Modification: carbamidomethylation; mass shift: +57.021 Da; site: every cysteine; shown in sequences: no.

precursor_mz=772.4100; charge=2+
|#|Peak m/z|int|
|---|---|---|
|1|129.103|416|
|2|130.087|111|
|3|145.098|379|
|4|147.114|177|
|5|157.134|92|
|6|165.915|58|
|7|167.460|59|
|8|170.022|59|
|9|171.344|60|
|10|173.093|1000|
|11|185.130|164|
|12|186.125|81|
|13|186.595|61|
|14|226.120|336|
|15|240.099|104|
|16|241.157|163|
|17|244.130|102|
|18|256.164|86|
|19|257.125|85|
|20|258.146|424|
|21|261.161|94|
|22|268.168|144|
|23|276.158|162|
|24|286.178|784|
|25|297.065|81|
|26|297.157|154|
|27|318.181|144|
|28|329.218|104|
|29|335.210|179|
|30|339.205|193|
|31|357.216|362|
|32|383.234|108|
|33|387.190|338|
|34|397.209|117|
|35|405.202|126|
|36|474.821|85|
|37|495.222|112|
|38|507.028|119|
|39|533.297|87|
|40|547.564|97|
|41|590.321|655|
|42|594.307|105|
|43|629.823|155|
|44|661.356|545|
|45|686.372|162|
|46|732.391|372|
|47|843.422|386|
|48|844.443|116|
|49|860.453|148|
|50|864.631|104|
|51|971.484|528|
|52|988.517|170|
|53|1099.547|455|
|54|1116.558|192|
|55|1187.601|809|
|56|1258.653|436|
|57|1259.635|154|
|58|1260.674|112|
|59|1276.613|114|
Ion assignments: y(1) +K at 147.114, y(2) +E at 276.158, y(3) +E at 405.202, y(4) +K at 533.297, y(5) +G at 590.321, y(6) +A at 661.356, y(7) +A at 732.391, y(8) +Q at 860.453, y(9) +Q at 988.517, y(10) +Q at 1116.558, y(11) +A at 1187.601, y(11)++ at 594.307, y(12) +A at 1258.653, y(12)++ at 629.823, y(13)++ +L at 686.372, b(2) +TA at 173.093, b(3) +L at 286.178, b(4) +A at 357.216, y(1)-H2O at 129.103, y(1)-NH3 at 130.087, y(2)-H2O at 258.146, y(3)-H2O at 387.190, y(8)-NH3 at 843.422, y(9)-NH3 at 971.484, y(10)-NH3 at 1099.547, b(3)-H2O at 268.168, b(4)-H2O at 339.205, a(2) at 145.098, a(4) at 329.218, internal-AL-CO at 157.134, internal-AL at 185.130, internal-GK at 186.125, internal-QQ at 257.125
Top candidate: TALAAQQQAAGKEEK (confidence 99%)
Modified residues: none
Molecular formula: C64H110N20O24
Mass error: +3.4 ppm
Cleavages seen: 13 of 14
Species: Homo sapiens
Observed mass: 1542.805 Da
Order not shown by the fragments: T1-A2

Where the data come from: The sample comes from Homo sapiens. Fragmented by HCD.